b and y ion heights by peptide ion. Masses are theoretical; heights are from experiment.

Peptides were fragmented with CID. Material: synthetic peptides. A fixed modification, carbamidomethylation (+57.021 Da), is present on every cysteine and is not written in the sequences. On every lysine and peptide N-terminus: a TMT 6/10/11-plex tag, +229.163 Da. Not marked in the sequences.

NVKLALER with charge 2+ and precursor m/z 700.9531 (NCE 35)
301.187 1 y5(2+)
304.162 3 y2
344.213 14 b1
417.246 7 y3
443.282 13 b2
457.315 13 b4(2+)
479.816 4 y6(2+)
488.283 13 y4
492.834 35 b5(2+)
529.350 13 y7(2+)
549.376 35 b6(2+)
601.367 15 y5
613.897 100 b7(2+)
800.539 15 b3
913.624 13 b4
958.625 17 y6
984.661 12 b5
1057.693 16 y7
1097.745 13 b6
1226.787 92 b7

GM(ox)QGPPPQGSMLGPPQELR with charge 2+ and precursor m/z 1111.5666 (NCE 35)
619.307 40 b4
739.410 80 y6
796.431 100 y7
909.515 40 y8
1038.524 40 b8
1040.556 20 y9
1184.609 40 y11
1409.721 20 y13
1426.702 40 b12
1483.724 40 b13
1506.773 20 y14
1603.826 60 y15
1660.848 40 y16

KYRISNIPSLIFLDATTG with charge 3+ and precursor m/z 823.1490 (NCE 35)
375.749 2 b2(2+)
610.879 6 b6(2+)
667.421 34 b7(2+)
715.948 4 b8(2+)
724.351 6 y7
750.491 13 b2
759.464 30 b9(2+)
872.548 100 b11(2+)
946.082 60 b12(2+)
1002.624 45 b13(2+)
1060.138 45 b14(2+)
1095.656 68 b15(2+)
1134.604 6 y11
1146.180 26 b16(2+)

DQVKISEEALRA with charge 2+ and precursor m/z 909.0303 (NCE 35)
345.197 22 b1
359.240 3 y3
388.201 3 y7(2+)
430.277 11 y4
444.743 6 y8(2+)
473.256 8 b2
559.320 30 y5
565.353 3 b6(2+)
572.324 5 b3
623.372 4 y9(2+)
629.874 15 b7(2+)
672.906 10 y10(2+)
688.362 14 y6
694.395 10 b8(2+)
729.914 35 b9(2+)
736.935 100 y11(2+)
775.394 15 y7
786.456 24 b10(2+)
864.506 90 b11(2+)
888.479 9 y8
929.582 9 b4
1042.666 9 b5
1129.698 5 b6
1245.736 9 y9
1258.741 13 b7
1344.805 3 y10
1387.783 10 b8
1458.820 1 b9
1472.863 13 y11
1571.905 5 b10

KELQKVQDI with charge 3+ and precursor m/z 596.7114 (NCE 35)
294.218 14 b1(2+)
358.739 100 b2(2+)
415.281 57 b3(2+)
479.310 57 b4(2+)
657.939 57 b5(2+)
707.473 43 b6(2+)
829.555 14 b3
831.514 29 y5
959.572 14 y6
1072.656 14 y7

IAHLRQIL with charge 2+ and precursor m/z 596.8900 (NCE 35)
332.721 3 b4(2+)
343.254 27 b1
373.245 1 y3
390.248 5 y6(2+)
410.771 57 b5(2+)
414.291 21 b2
425.767 2 y7(2+)
474.801 42 b6(2+)
529.346 9 y4
531.343 100 b7(2+)
551.350 26 b3
642.430 12 y5
664.434 13 b4
779.489 27 y6
820.535 7 b5
850.526 65 y7
948.594 2 b6

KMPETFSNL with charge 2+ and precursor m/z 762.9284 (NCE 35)
472.786 12 b4(2+)
523.309 13 b5(2+)
587.428 11 b1
596.844 21 b6(2+)
640.360 15 b7(2+)
697.381 100 b8(2+)
718.469 16 b2
807.388 6 y7
938.429 2 y8
944.564 4 b4
1045.612 3 b5
1192.680 3 b6
1279.712 2 b7